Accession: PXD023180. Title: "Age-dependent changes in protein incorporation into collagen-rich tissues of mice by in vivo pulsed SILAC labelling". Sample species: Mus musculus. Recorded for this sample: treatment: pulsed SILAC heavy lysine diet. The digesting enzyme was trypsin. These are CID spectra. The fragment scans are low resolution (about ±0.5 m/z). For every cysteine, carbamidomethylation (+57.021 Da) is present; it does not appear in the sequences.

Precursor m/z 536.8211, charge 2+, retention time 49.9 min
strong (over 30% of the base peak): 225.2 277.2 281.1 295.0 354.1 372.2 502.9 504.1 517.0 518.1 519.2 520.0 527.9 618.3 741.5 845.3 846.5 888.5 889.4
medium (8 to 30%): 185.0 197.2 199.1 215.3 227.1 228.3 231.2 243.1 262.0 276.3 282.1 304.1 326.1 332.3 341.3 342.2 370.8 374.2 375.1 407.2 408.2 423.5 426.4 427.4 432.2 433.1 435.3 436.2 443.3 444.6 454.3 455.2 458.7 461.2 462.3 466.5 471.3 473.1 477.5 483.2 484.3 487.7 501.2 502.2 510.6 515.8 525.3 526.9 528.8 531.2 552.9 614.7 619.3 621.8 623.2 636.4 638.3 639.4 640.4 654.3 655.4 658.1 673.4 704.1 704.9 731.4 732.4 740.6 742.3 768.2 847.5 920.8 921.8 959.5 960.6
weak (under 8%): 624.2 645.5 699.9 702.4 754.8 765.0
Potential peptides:
1. IAFSTSSLLK(+6) (prob. 99%)
Molecular formula: C43[13C]6H83N11O15 | Precursor error: +0.5 ppm | Cleavages seen: 6 of 9 | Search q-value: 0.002 | Order not fixed by the main ion series: S7-K10
Annotated peaks: 185.0 b2, 277.2 y5++, 304.1 a3, 332.3 b3, 466.5 y4, 527.9 precursor-H2O++, 654.3 y6, 741.5 y7, 742.3 y7 isotope, 888.5 y8, 889.4 y8 isotope, 959.5 y9, 960.6 y9 isotope